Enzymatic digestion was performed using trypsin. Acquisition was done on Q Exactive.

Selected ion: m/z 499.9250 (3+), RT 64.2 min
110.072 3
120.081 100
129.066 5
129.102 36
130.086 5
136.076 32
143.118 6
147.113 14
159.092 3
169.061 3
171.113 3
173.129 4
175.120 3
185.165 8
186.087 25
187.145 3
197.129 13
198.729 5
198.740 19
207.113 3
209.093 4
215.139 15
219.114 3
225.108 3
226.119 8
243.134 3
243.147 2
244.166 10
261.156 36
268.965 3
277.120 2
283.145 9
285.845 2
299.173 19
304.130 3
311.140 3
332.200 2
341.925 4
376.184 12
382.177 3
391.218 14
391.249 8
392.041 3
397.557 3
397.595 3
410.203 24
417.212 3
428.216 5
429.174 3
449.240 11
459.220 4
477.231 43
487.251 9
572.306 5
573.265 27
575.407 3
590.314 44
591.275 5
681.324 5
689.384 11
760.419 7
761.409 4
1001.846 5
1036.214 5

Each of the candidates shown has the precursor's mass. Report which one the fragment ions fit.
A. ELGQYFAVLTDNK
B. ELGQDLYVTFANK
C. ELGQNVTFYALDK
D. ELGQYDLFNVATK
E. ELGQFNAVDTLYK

A

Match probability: 99%
Peaks accounted for: Imm-F 120.08, y5 590.31, y4 477.23, y1-H2O 129.10, y2 261.16, Imm-Y 136.08, b5-H2O 573.27, internal GQ 186.09, b4-H2O 410.20, internal LGQ 299.17, a2 215.14, y1 147.11, y3 376.18, y6 689.38, internal YF-CO 283.15, y7 760.42, internal LG-CO 143.12, y1-NH3 130.09, b4 428.22, y5-H2O 572.31, b5 591.28, y4-H2O 459.22, internal FA 219.11, internal LG 171.11, internal YF 311.14, internal YFA 382.18, b2 243.13, y2-H2O 243.15